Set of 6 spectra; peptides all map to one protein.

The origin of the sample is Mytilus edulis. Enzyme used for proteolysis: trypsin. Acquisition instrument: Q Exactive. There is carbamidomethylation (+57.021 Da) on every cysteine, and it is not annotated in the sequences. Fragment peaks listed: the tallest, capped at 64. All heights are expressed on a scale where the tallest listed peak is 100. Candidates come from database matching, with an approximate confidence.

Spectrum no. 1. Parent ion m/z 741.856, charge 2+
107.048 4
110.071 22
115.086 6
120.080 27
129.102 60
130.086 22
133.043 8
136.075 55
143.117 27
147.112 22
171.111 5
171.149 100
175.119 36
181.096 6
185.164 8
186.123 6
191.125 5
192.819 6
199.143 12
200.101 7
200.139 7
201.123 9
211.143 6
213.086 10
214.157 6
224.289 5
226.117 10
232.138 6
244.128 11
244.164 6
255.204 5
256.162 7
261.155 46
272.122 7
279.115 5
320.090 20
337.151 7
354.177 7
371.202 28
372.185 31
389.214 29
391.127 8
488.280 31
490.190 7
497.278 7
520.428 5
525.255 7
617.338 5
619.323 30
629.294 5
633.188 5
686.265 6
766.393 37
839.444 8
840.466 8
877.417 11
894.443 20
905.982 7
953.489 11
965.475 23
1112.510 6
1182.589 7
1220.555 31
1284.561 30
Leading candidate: VVGDM[+15.9949]AQFMVQNK
Reliability: 99%
Ions assigned:
- a2, 171.149
- y1-H2O, 129.102
- y2, 261.155
- y6, 766.393
- y3-NH3, 372.185
- y4, 488.280
- y5, 619.323
- y11, 1284.561
- y3, 389.214
- y3-H2O, 371.202
- imm(F), 120.080
- y8, 965.475
- y1, 147.112
- y1-NH3, 130.086
- int. GDM[+15.9949], 320.090
- y7, 894.443
- b2, 199.143
- y2-NH3, 244.128
- y7-NH3, 877.417
- int. GDM[+15.9949]A, 391.127
- int. AQ, 200.101
- int. VGD, 272.122
- b3, 256.162
- y9, 1112.510
- int. FM, 279.115

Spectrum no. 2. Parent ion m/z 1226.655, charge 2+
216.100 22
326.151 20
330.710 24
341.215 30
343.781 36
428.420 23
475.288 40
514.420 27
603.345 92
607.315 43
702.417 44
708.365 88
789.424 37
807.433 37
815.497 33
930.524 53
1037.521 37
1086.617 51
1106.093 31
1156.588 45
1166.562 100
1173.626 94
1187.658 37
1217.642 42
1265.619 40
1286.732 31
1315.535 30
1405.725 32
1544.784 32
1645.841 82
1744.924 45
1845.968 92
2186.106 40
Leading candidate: LQVEHTVTEEVTGVDLVQSQIK
Reliability: 99%
Ions assigned:
- b10, 1166.562
- y17, 1845.968
- y5, 603.345
- b6, 708.365
- y15, 1645.841
- y8, 930.524
- y10, 1086.617
- y16, 1744.924
- y6, 702.417
- b5, 607.315
- precursor-H2O(2+), 1217.642
- b11, 1265.619
- y4, 475.288
- b7, 807.433
- b9, 1037.521
- y11, 1187.658
- b7-H2O, 789.424
- y7, 815.497
- y20(2+), 1106.093
- y12, 1286.732
- b3, 341.215

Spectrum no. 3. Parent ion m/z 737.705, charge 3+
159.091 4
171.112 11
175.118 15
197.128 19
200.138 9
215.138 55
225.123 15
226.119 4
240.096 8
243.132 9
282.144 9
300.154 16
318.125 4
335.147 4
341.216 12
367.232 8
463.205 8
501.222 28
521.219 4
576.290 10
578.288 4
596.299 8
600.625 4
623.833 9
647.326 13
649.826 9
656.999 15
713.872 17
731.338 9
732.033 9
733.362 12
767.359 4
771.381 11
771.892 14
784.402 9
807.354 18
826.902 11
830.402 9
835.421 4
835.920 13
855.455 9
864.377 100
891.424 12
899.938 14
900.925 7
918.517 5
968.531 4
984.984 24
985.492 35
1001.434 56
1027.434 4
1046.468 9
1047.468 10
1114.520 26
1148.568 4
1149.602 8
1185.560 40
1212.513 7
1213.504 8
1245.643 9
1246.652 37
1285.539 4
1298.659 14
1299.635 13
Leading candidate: EIGLEQDKIALHGCAIQCR
Reliability: 99%
Ions assigned:
- y7, 864.377
- y8, 1001.434
- a2, 215.138
- y10, 1185.560
- y17(2+) M+1, 985.492
- y8(2+), 501.222
- y9, 1114.520
- y17(2+), 984.984
- y6, 807.354
- y12(2+), 713.872
- b3, 300.154
- y1, 175.118
- b2-H2O, 225.123
- y11, 1298.659
- y15(2+), 899.938
- y5, 647.326
- y15-NH3(2+), 891.424
- y14-NH3(2+), 826.902
- y13(2+), 771.381
- int. IG, 171.112
- y4, 576.290
- precursor-NH3(3+), 732.033
- b3-H2O, 282.144
- b2, 243.132
- y11(2+), 649.826
- y3, 463.205
- y2-NH3, 318.125
- y14(2+), 835.421
- y2, 335.147
- b7-H2O, 767.359

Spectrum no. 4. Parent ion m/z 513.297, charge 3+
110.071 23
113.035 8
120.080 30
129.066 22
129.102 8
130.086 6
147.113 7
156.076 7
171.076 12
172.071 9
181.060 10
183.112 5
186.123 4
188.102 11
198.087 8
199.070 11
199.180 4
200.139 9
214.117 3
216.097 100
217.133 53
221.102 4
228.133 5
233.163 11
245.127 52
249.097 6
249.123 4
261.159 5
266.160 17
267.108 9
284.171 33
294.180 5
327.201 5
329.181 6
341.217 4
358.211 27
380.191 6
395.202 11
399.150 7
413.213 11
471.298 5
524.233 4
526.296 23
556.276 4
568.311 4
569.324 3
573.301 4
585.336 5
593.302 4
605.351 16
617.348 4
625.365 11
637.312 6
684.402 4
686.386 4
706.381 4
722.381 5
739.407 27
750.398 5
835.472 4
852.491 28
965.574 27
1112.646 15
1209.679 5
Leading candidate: TNIPFLLNVLEHK
Reliability: 99%
Ions assigned:
- b2, 216.097
- int. PF-CO, 217.133
- int. PF, 245.127
- y2, 284.171
- imm(F), 120.080
- y7, 852.491
- int. IPF, 358.211
- y6, 739.407
- y8, 965.574
- y4, 526.296
- imm(H), 110.071
- y2-H2O, 266.160
- y10(2+), 605.351
- y9, 1112.646
- y5, 625.365
- y3-H2O, 395.202
- b2-NH3, 199.070
- y3, 413.213
- int. FL-CO, 233.163
- a2, 188.102
- int. EH, 267.108
- int. NI-CO, 200.139
- y1-H2O, 129.102
- b2-H2O, 198.087
- y1, 147.113
- b3, 329.181
- int. EH-H2O, 249.097
- int. LEH, 380.191
- y1-NH3, 130.086
- int. NI, 228.133
- int. LNV, 327.201
- int. FL, 261.159
- y6-NH3, 722.381
- int. IPFL, 471.298
- int. PFLLN, 585.336
- int. PFLLNV, 684.402
- int. LLN, 341.217
- b5, 573.301
- y7-NH3, 835.472
- b6, 686.386
- b5-NH3, 556.276
- int. NV-CO, 186.123
- int. NV, 214.117

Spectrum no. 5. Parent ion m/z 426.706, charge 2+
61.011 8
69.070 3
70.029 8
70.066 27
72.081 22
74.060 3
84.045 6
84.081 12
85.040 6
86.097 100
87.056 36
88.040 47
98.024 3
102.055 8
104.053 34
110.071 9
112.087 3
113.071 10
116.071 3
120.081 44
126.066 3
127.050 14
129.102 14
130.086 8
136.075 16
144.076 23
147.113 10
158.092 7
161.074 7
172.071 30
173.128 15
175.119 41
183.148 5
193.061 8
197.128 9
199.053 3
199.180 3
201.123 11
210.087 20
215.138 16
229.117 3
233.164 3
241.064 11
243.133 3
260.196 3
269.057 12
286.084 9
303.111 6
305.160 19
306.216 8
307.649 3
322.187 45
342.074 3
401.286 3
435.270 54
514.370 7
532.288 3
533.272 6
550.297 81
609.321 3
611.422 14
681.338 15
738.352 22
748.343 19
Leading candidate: NGMDIFR
Reliability: 99%
Ions assigned:
- imm(L/I), 86.097
- y4, 550.297
- y3, 435.270
- imm(D), 88.040
- y2, 322.187
- imm(F), 120.081
- y1, 175.119
- a1, 87.056
- imm(M), 104.053
- b2, 172.071
- a2, 144.076
- y6, 738.352
- y2-NH3, 305.160
- y5, 681.338
- int. DI-CO, 201.123
- b3-NH3, 286.084
- y1-NH3, 158.092
- y4-NH3, 533.272
- b3, 303.111
- y4-H2O, 532.288
- int. DI, 229.117
- imm(R-NH3), 112.087

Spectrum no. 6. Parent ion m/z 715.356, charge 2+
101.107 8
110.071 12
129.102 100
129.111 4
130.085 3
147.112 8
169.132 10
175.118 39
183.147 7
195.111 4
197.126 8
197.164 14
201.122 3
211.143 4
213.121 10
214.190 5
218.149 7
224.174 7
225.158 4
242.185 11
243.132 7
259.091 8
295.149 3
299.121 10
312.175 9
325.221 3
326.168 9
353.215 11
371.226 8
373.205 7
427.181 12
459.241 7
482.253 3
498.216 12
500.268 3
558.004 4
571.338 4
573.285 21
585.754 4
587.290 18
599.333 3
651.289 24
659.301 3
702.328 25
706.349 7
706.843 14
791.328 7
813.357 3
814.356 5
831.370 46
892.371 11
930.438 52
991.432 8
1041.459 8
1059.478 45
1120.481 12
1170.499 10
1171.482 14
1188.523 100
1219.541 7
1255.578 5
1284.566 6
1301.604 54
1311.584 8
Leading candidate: KLEEVEENFHR
Reliability: 99%
Ions assigned:
- y9, 1188.523
- y10, 1301.604
- y7, 930.438
- y6, 831.370
- y8, 1059.478
- y1, 175.118
- y5, 702.328
- y4, 573.285
- y9-NH3, 1171.482
- precursor-NH3(2+), 706.843
- imm(H), 110.071
- b2, 242.185
- b3-H2O, 353.215
- y9-H2O, 1170.499
- y2, 312.175
- y8-H2O, 1041.459
- b3, 371.226
- a1, 101.107
- int. EE, 259.091
- b2-H2O, 224.174
- y3, 459.241
- int. LE, 243.132
- precursor-H2O(2+), 706.349
- y10-NH3, 1284.566
- b10, 1255.578
- a2, 214.190
- a5, 571.338
- b2-NH3, 225.158
- imm(R), 129.111
- y9-H2O(2+), 585.754
- b5, 599.333
- y6-H2O, 813.357
- y2-NH3, 295.149
- b4-H2O, 482.253
- b4, 500.268

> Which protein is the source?
pyruvate carboxylase (MEDL_25754, A0A8S3RTJ0).

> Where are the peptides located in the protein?
KLEEVEENFHR (224-234), LQVEHTVTEEVTGVDLVQSQIK (344-365), EIGLEQDKIALHGCAIQCR (374-392), TNIPFLLNVLEHK (472-484), NGMDIFR (714-720), VVGDMAQFMVQNK (968-980).

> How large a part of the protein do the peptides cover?
That is 85 of 1237 residues, so 7%.